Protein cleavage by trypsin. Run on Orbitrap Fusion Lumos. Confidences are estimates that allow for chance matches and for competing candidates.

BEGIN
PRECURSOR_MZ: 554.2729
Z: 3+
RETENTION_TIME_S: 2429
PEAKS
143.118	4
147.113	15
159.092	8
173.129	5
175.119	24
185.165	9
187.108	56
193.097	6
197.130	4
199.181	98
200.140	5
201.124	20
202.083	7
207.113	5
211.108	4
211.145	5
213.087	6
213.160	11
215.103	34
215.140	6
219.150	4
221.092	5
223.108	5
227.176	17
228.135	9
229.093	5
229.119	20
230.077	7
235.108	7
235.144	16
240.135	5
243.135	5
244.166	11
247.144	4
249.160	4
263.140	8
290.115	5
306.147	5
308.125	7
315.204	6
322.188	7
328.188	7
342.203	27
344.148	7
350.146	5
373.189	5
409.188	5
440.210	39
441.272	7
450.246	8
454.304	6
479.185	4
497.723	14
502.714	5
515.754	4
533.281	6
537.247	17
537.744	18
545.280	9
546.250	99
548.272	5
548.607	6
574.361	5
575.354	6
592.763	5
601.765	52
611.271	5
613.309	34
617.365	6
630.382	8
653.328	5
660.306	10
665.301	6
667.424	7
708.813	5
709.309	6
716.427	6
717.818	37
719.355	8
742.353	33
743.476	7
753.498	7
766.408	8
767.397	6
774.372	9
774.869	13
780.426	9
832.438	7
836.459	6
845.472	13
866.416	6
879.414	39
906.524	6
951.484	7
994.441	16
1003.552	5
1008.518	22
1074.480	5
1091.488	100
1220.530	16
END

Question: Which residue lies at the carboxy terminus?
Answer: Residue: arginine (R).

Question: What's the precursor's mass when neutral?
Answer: 1659.797 Da, the result of (m/z minus 1.00728) times 3.

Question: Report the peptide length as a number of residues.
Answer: It has 13 residues.

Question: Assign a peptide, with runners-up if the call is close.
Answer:
1) IIDVEPDHEYQFR (confidence 0.99)

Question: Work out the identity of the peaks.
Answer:
y1 175.12
y2 322.19
y3 450.25
y4 613.31
y5 742.35
y6 879.41
y6++ 440.21
y7 994.44
y7++ 497.72
y8 1091.49
y8++ 546.25
y9 1220.53
y10++ 660.31
y11++ 717.82
b2 227.18
b3 342.20
b4 441.27
y8-H2O++ 537.25
y9-H2O++ 601.77
y11-H2O++ 708.81
y11-NH3++ 709.31
a2 199.18
prec-H2O+++ 548.27
int. DV-CO 187.11
int. ID-CO 201.12
int. PD 213.09
int. DV 215.10
int. ID 229.12
int. IDV 328.19
int. DVE 344.15
int. PDH 350.15
y8-H2O++ iso1 537.74
prec-H2O+++ iso1 548.61

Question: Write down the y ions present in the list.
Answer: y1, y2, y3, y4, y5, y6, y7, y8, y9, y10 and y11.

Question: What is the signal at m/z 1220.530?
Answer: The m/z 1220.530 peak is y9, meaning the last 9 residues (EPDHEYQFR), charge 1+.

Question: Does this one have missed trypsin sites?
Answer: None were missed.

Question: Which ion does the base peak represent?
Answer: m/z 1091.488 is labelled y8, which refers to the last 8 residues (PDHEYQFR), charge 1+.